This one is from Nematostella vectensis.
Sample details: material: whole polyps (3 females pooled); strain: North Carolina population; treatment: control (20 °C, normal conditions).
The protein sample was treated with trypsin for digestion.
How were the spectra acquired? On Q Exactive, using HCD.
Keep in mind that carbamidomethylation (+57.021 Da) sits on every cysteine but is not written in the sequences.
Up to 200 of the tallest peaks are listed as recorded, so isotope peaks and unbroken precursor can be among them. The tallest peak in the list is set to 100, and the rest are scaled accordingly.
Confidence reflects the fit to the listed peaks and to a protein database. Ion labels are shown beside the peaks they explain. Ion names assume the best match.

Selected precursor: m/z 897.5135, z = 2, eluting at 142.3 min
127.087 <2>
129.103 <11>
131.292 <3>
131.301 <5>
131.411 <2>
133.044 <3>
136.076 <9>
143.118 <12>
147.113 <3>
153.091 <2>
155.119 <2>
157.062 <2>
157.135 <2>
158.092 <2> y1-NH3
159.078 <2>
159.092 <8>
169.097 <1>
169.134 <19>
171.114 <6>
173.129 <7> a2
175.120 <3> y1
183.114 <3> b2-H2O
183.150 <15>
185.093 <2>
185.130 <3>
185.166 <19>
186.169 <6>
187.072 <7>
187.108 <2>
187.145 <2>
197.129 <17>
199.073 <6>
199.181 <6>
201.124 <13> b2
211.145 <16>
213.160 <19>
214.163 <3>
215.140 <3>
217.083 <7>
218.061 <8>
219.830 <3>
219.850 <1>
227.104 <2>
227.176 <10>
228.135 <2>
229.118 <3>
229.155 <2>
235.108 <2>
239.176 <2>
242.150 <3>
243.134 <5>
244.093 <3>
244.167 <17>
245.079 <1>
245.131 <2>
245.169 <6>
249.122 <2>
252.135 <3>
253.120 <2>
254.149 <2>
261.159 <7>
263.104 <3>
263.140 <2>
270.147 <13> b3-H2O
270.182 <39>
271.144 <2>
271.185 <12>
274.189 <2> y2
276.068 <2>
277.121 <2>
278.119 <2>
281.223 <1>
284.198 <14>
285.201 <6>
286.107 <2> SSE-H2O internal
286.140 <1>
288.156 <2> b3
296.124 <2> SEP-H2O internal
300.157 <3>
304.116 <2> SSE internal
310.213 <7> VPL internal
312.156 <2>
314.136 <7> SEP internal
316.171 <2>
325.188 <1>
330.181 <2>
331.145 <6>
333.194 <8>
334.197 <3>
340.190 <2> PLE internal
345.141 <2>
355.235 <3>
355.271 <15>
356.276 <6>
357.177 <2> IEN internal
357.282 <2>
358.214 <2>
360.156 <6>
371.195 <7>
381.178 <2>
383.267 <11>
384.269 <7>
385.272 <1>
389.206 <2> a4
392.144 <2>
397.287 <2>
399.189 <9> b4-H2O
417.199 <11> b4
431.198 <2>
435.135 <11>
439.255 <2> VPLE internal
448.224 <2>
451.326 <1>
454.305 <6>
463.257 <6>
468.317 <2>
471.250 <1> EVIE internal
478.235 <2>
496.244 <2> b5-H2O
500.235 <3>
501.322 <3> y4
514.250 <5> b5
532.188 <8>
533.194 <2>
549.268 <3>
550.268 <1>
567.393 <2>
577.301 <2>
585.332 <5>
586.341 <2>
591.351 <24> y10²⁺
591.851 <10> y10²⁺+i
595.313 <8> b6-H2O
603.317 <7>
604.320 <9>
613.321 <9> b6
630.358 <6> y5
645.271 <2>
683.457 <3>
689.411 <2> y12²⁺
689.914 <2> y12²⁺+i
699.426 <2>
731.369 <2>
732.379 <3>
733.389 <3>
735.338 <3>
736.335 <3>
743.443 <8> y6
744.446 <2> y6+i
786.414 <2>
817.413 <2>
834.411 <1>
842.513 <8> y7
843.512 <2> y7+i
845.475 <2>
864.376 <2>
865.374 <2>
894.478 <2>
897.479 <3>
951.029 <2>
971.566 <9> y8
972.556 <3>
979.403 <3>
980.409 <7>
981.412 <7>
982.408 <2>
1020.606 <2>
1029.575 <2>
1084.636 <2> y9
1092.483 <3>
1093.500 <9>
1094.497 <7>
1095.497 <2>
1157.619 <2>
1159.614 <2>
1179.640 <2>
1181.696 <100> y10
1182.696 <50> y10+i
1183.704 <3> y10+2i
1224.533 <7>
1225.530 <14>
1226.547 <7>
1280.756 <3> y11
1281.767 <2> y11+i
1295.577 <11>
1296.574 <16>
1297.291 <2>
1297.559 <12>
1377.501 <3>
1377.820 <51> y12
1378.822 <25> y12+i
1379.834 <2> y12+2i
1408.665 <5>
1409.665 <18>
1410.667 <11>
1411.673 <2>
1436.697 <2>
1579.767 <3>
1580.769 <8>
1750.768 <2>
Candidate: ISSEPVPLEVIENIVR 99%
Monoisotopic mass: 1792.9935 Da
Mass error: +10.6 ppm
Stretches of unproven order: I1-S2, N13-I14